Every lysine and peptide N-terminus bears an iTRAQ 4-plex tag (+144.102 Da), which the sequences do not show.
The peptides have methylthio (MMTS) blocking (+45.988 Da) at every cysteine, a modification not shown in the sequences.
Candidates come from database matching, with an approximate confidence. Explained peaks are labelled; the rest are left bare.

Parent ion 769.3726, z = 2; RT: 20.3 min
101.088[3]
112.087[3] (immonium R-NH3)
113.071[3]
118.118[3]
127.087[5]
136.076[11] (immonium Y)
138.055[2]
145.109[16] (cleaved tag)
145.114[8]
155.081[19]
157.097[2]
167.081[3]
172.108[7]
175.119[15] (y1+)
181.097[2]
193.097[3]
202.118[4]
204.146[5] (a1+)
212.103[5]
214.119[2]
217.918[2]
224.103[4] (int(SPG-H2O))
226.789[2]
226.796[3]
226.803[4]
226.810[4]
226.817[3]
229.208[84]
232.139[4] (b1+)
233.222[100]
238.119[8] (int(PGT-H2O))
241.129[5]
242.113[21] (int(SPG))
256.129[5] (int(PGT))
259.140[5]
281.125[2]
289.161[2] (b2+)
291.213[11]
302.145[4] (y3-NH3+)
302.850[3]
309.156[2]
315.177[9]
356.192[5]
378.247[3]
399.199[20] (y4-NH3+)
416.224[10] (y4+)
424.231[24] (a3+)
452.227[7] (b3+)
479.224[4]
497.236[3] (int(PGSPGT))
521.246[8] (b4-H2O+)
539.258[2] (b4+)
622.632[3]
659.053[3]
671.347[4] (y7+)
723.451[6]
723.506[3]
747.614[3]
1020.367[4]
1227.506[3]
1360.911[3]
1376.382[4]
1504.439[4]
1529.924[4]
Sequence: SGYSSPGSPGTPGSR
Match probability: 0.99
Next best: -
Modifications: only the fixed ones | Elemental formula: C61[13C]3H100N19[15N]O24 | Calculated monoisotopic mass: 1536.7290 Da | Bond coverage: 7 of 14

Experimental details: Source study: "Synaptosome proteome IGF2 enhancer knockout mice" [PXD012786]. The sample comes from Mus musculus. Sample conditions: strain: 129S1 background; material: striatal synaptosomes; itraq channels: wild type and Igf2 enhancer knockout striatum pools. Peptides were generated by digestion with trypsin. Spectra from Q Exactive.